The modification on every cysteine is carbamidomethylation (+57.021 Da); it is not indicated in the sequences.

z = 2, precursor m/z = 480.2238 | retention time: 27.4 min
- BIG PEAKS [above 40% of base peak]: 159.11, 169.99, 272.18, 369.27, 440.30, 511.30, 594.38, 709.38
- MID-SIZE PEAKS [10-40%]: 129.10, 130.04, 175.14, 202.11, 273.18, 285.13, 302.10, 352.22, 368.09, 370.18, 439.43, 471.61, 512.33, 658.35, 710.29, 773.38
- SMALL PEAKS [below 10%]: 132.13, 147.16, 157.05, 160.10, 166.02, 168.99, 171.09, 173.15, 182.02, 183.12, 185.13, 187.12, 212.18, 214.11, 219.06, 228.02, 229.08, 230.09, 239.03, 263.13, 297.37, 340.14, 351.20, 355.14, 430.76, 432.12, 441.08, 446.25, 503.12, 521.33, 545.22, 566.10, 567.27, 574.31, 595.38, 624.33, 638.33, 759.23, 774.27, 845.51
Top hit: WDM[+15.9949]AAPPR
Posterior probability: 99%
PTMs: oxidation on M3 | Monoisotopic mass: 958.4331 Da | Precursor mass error: -0.0 ppm | Bonds covered: 7 of 7 | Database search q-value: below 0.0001 | Organism: Mycolicibacterium smegmatis | Measured neutral mass: 958.433 Da
Annotated peaks:
y1+ 175.14
y2+ 272.18
y3+ 369.27
y4+ 440.30
y5+ 511.30
y6+ 658.35
y7+ 773.38
b2+ 302.10
y1-H2O+ 157.05
y3-H2O+ 351.20
y3-NH3+ 352.22
y3+ 13C 370.18
y5+ 13C 512.33
y7+ 13C 774.27

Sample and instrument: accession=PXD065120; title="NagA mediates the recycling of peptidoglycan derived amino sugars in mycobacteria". This one is from Mycolicibacterium smegmatis. Digested with trypsin. The instrument in this experiment was Orbitrap Fusion. Expect fragment mass errors of up to 0.5 m/z.